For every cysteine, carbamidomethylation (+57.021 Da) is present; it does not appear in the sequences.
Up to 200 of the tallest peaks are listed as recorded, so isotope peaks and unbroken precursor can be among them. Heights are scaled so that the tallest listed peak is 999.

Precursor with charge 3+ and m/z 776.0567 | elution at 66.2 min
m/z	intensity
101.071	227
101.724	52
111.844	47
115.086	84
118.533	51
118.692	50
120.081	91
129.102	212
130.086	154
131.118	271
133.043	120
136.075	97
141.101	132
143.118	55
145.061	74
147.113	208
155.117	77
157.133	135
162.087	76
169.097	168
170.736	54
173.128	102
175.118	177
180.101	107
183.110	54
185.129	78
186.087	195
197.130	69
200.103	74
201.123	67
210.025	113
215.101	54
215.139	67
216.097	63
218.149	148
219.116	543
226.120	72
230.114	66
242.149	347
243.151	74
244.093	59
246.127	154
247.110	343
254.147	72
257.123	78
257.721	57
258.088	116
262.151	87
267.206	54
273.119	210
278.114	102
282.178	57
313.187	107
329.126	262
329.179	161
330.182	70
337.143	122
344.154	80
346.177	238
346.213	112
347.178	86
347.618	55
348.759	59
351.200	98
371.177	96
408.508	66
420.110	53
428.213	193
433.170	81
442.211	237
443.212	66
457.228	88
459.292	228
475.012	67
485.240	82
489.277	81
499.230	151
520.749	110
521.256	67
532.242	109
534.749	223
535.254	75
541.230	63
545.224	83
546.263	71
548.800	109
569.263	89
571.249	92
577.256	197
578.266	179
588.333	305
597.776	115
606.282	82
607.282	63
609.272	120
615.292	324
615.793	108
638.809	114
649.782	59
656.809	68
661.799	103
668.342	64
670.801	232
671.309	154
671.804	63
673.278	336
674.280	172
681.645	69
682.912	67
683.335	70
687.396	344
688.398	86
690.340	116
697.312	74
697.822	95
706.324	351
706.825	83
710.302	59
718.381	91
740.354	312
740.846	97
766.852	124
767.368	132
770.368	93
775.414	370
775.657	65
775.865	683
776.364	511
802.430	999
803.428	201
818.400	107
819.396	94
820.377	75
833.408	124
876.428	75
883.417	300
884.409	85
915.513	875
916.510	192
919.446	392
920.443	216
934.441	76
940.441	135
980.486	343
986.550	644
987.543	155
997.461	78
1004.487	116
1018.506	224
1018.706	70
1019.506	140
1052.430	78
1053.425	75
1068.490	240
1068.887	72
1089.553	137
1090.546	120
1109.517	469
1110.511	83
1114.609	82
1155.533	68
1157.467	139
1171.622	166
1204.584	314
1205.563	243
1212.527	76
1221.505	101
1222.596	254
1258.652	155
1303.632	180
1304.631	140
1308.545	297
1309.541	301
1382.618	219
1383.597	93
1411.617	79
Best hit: IM(+15.99)M(+15.99)HQPLGGASGQAIDVEIQAK, almost certain
Modified residues: oxidation on M2 and oxidation on M3
Molecular formula: C98H164N28O33S2
Calculated mass: 2325.1457 Da
Explained intensity: 42%
Cleavages seen: 17 of 21
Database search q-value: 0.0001
Organism: Marchantia polymorpha
Order not shown by the fragments: I1-H4, P6-L7
Annotation:
Imm-Q 101.071
y1-H2O 129.102
y1-NH3 130.086
internal SG 145.061
y1 147.113
internal AI-CO 157.133
internal AI 185.129
internal GQ 186.087
internal QA 200.103
y2-NH3 201.123
internal DV 215.101
internal GAS 216.097
y2 218.149
internal QP 226.120
internal IQ 242.149
internal IQ isotope 243.151
internal GQA 257.123
b4²⁺ 273.119
internal QAI 313.187
y3-NH3 329.179
y3-NH3 isotope 330.182
b5²⁺ 337.143
internal ASGQ 344.154
y3 346.213
internal QAID 428.213
b7²⁺ 442.211
internal IDVE 457.228
y4 459.292
b9²⁺ 499.230
b10²⁺ 534.749
b10²⁺ isotope 535.254
b4 545.224
y10-H2O²⁺ 548.800
b11-H2O²⁺ 569.263
y5 588.333
b12-H2O²⁺ 597.776
b13-H2O²⁺ 661.799
b13²⁺ 670.801
b13²⁺ isotope 671.309
b5 673.278
b5 isotope 674.280
y6 687.396
y6 isotope 688.398
b14-H2O²⁺ 697.312
b14-NH3²⁺ 697.822
b14²⁺ 706.324
b14²⁺ isotope 706.825
prec-NH3³⁺ 770.368
y7 802.430
y7 isotope 803.428
b16²⁺ 820.377
b7 883.417
y8 915.513
y8 isotope 916.510
b18²⁺ 934.441
b8 940.441
y9 986.550
b9 997.461
b10 1068.490
y10 1114.609
b11 1155.533
y11 1171.622
y12 1258.652

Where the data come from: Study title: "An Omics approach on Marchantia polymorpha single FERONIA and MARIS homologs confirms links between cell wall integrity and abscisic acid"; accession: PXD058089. Organism of origin: Marchantia polymorpha. Conditions of this sample: run type: fraction series; material: thallus with rhizoids; pooled conditions: Tak-1, Tak-2, Mpfer-1, Mpmri-1; extract: strong cation exchange fractionation; fraction: SCX fraction 6. Digestion enzyme: trypsin. The instrument was Q Exactive Plus, and the fragmentation method was HCD.